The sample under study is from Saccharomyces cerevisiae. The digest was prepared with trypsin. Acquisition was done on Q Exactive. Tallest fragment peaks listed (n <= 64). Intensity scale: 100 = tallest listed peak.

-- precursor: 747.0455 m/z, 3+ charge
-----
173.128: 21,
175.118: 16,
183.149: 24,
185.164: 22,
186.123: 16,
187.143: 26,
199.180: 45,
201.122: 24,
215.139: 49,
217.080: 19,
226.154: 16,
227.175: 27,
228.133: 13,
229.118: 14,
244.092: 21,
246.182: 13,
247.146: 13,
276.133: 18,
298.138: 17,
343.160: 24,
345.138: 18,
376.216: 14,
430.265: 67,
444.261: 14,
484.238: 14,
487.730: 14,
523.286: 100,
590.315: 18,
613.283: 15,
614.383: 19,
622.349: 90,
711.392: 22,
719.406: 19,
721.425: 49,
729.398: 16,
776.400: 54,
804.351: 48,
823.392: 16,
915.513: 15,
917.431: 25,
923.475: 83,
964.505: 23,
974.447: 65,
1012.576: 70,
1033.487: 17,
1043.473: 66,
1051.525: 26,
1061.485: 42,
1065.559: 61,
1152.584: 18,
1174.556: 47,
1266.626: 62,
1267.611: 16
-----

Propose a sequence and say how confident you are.
SSIRPNC[Methylthio]LGSLTDQVVFQTK
Estimated confidence: 0.99
Alternative assignments: none in contention

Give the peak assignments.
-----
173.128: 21 ?,
175.118: 16 ?,
183.149: 24 ?,
185.164: 22 ?,
186.123: 16 ?,
187.143: 26 ?,
199.180: 45 ?,
201.122: 24 ?,
215.139: 49 ?,
217.080: 19 ?,
226.154: 16 ?,
227.175: 27 ?,
228.133: 13 ?,
229.118: 14 ?,
244.092: 21 ?,
246.182: 13 ?,
247.146: 13 ?,
276.133: 18 ?,
298.138: 17 ?,
343.160: 24 internal DQV,
345.138: 18 internal TDQ,
376.216: 14 y3,
430.265: 67 ?,
444.261: 14 b4,
484.238: 14 ?,
487.730: 14 b9++,
523.286: 100 y4,
590.315: 18 ?,
613.283: 15 ?,
614.383: 19 ?,
622.349: 90 y5,
711.392: 22 ?,
719.406: 19 ?,
721.425: 49 y6,
729.398: 16 ?,
776.400: 54 ?,
804.351: 48 b7,
823.392: 16 ?,
915.513: 15 ?,
917.431: 25 b8,
923.475: 83 ?,
964.505: 23 y8,
974.447: 65 b9,
1012.576: 70 ?,
1033.487: 17 a10,
1043.473: 66 b10-H2O,
1051.525: 26 ?,
1061.485: 42 b10,
1065.559: 61 y9,
1152.584: 18 ?,
1174.556: 47 b11,
1266.626: 62 ?,
1267.611: 16 ?
-----